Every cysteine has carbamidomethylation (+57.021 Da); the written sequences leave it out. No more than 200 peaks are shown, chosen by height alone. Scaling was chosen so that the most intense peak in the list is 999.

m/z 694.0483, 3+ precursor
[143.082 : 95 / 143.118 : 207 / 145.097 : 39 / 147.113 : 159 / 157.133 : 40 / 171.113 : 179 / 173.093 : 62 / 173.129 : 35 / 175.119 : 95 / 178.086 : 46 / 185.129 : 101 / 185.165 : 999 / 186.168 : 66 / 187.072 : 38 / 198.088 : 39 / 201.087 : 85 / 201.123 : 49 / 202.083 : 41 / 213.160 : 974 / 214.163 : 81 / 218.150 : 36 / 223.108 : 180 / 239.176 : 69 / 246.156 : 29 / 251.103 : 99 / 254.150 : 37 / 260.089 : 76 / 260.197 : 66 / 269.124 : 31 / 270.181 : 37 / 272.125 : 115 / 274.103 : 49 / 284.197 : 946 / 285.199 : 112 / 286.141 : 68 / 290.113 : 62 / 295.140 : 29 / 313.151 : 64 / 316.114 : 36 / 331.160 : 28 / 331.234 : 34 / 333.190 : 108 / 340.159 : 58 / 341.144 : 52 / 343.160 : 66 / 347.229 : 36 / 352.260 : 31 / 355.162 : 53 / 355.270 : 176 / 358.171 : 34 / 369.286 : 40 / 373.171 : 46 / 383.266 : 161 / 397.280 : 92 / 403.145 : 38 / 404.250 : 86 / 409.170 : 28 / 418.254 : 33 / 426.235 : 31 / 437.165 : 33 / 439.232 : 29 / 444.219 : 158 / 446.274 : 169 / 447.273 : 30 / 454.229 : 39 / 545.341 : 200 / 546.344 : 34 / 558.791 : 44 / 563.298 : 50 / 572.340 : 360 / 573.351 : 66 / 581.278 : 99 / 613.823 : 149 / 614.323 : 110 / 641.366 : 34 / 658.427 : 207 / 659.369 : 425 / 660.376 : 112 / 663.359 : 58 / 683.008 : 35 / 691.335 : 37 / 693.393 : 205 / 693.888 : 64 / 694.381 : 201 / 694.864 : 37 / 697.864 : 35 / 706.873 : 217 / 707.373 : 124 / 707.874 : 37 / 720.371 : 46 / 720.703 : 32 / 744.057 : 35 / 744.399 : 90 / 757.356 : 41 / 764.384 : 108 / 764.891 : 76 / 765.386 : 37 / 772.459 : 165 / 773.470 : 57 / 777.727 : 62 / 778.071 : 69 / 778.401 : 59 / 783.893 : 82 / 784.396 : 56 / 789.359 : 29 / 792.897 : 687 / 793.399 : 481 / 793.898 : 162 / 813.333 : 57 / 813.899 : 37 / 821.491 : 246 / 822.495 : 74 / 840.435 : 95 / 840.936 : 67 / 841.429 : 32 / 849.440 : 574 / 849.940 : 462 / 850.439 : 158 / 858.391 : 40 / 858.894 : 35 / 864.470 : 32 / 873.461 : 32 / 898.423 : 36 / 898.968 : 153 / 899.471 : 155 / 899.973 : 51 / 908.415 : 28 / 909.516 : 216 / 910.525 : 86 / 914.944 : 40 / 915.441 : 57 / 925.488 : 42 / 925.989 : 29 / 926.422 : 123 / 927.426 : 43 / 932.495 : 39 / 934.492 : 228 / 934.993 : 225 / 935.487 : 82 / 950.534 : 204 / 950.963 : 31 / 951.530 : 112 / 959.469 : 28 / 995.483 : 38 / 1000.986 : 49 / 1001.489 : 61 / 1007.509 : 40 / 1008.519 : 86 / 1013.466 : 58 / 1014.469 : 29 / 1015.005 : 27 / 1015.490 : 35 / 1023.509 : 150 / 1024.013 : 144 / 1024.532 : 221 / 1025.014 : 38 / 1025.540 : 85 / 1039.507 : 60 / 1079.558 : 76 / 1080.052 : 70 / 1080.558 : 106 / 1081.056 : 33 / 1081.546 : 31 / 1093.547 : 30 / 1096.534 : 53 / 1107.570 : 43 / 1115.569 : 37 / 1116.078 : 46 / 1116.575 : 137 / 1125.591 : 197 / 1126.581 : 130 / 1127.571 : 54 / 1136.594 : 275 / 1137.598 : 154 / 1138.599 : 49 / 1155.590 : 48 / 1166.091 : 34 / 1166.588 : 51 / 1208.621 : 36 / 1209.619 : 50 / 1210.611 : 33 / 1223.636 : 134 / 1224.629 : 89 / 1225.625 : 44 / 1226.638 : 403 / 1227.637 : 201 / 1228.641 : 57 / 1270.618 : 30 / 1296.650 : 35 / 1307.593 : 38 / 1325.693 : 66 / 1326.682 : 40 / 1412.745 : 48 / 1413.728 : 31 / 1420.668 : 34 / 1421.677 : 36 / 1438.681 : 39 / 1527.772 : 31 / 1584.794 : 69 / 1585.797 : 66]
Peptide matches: {"VLAVLGDSVTTDHISPAGSIK": "99%"}
PTMs: none | Chemical formula: C91H154N24O31 | Explained intensity: 59% | From protein: Aconitate hydratase A (acnA, Q0RP21) | Organism: Frankia alni | Observed mass: 2079.123 Da
Ion assignments:
143.118	internal AV-CO
147.113	y1
157.133	internal LA-CO
171.113	internal AV
173.129	internal VT-CO
185.129	internal LA
185.165	a2
186.168	a2 isotope
201.123	internal VT
213.160	b2
214.163	b2 isotope
260.089	internal GDS
260.197	y2
270.181	internal VLG
284.197	b3
285.199	b3 isotope
286.141	internal LGD
313.151	internal SPAG
347.229	y3
355.270	a4
373.171	internal LGDS
383.266	b4
397.280	internal LAVL
404.250	y4
426.235	internal PAGSI
563.298	y11++
572.340	y6
613.823	y12++
614.323	y12++ isotope
641.366	y7-H2O
659.369	y7
660.376	y7 isotope
663.359	y13++
697.864	y14-H2O++
706.873	y14++
707.373	y14++ isotope
707.874	y14++ 2nd isotope
764.384	y15++
764.891	y15++ isotope
765.386	y15++ 2nd isotope
772.459	y8
783.893	y16-H2O++
784.396	y16-H2O++ isotope
792.897	y16++
793.399	y16++ isotope
793.898	y16++ 2nd isotope
840.435	y17-H2O++
840.936	y17-H2O++ isotope
849.440	y17++
849.940	y17++ isotope
850.439	y17++ 2nd isotope
898.968	y18++
899.471	y18++ isotope
899.973	y18++ 2nd isotope
909.516	y9
910.525	y9 isotope
925.488	y19-H2O++
925.989	y19-H2O++ isotope
934.492	y19++
934.993	y19++ isotope
935.487	y19++ 2nd isotope
1007.509	y10-NH3
1107.570	y11-H2O
1125.591	y11
1208.621	y12-H2O
1209.619	y12-NH3
1210.611	y12-NH3 isotope
1226.638	y12
1227.637	y12 isotope
1228.641	y12 2nd isotope
1412.745	y14
1527.772	y15
1584.794	y16
1585.797	y16 isotope
Probable co-eluting peptide: YSGEEYLVLSAR (2+), giving y1 175.119, y2 246.156, b2 251.103, y3 333.190, b4 437.165, y4 446.274, y5 545.341, y6 658.427, y7 821.491, y8 950.534, y10 1136.594

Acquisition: Derived from Frankia alni ACN14a. The sample: strain: ACN14a. The protein sample was treated with trypsin for digestion. The mass spectrometer used for acquisition was Q Exactive.